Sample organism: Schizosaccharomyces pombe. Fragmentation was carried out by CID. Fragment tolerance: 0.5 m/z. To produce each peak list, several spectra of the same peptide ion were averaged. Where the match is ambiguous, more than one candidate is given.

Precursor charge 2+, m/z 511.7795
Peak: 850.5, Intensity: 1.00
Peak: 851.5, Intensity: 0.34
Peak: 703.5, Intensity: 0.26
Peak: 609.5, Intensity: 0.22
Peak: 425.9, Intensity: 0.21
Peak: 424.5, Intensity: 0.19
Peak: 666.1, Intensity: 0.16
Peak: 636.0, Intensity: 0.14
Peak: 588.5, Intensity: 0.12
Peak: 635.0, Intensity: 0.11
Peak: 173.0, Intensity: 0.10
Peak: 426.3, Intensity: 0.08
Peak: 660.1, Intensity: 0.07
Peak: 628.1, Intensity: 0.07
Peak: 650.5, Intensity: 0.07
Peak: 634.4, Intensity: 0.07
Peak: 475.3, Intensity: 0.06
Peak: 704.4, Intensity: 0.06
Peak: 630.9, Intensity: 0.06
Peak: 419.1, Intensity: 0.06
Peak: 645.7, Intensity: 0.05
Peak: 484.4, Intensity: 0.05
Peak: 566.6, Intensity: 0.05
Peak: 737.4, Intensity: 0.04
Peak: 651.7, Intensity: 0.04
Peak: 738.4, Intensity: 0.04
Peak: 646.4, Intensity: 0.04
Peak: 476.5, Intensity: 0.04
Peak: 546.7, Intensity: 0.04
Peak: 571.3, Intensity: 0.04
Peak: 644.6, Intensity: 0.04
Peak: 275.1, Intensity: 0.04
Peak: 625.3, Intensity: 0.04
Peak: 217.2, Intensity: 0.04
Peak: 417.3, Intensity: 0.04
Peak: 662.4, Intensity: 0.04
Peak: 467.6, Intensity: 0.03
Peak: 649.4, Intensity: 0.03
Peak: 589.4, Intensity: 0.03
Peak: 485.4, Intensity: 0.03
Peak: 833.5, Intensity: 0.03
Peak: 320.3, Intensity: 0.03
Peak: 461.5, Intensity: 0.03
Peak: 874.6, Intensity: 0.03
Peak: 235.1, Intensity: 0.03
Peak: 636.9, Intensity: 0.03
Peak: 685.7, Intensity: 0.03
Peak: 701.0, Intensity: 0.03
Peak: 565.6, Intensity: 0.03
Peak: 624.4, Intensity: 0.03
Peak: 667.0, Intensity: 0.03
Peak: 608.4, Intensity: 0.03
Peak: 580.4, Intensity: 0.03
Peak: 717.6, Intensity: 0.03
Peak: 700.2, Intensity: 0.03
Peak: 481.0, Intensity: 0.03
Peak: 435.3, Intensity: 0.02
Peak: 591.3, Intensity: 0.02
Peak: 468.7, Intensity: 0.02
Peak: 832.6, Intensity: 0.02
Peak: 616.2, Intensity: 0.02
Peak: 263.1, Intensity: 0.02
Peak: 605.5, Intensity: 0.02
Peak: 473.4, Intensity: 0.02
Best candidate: TAFDLNTIK, high
Chemical formula: C46H75N11O15
Monoisotopic mass: 1021.5444 Da
Explained intensity: 47%
Bond coverage: 5 of 8
Species: Schizosaccharomyces pombe
Fragment assignments:
y7	850.5
y7 13C	851.5
y6	703.5
y7 2+	425.9
y5	588.5
b2	173.0
y4	475.3
y6 13C	704.4
b6	662.4
y5 13C	589.4
y7-NH3	833.5
b3	320.3
b4	435.3